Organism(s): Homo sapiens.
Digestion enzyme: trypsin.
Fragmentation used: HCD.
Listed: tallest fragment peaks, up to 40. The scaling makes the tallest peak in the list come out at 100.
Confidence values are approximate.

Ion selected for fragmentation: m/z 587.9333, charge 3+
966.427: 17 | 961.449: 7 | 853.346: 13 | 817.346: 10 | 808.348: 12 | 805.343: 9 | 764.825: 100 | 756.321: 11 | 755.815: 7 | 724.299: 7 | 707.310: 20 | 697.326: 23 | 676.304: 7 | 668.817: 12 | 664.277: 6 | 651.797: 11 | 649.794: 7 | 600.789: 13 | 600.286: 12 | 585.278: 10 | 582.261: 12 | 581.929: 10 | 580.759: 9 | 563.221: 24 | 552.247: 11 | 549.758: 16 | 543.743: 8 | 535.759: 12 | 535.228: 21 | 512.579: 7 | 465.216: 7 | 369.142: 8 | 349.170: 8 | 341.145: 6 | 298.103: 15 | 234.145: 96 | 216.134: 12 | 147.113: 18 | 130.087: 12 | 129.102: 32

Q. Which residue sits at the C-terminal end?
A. Lysine [K].

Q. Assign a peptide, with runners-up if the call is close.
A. [Gln->pyro-Glu]-QDAAGHIERHAEDDSK [very high, 99%]

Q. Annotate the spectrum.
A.
147.113 → y1
234.145 → y2
349.170 → y3
664.277 → y6
543.743 → y9^2+
600.286 → y10^2+
668.817 → y11^2+
697.326 → y12^2+
512.579 → y14^3+
298.103 → b3
369.142 → b4
563.221 → b6
676.304 → b7
805.343 → b8
961.449 → b9
549.758 → b10^2+
585.278 → b11^2+
649.794 → b12^2+
707.310 → b13^2+
764.825 → b14^2+
808.348 → b15^2+
129.102 → y1-H2O
130.087 → y1-NH3
216.134 → y2-H2O
535.228 → y9-NH3^2+
755.815 → b14-H2O^2+
341.145 → a4
581.929 → precursor-H2O^3+
582.261 → precursor-NH3^3+
600.789 → y10^2+ iso1
756.321 → b14-H2O^2+ iso1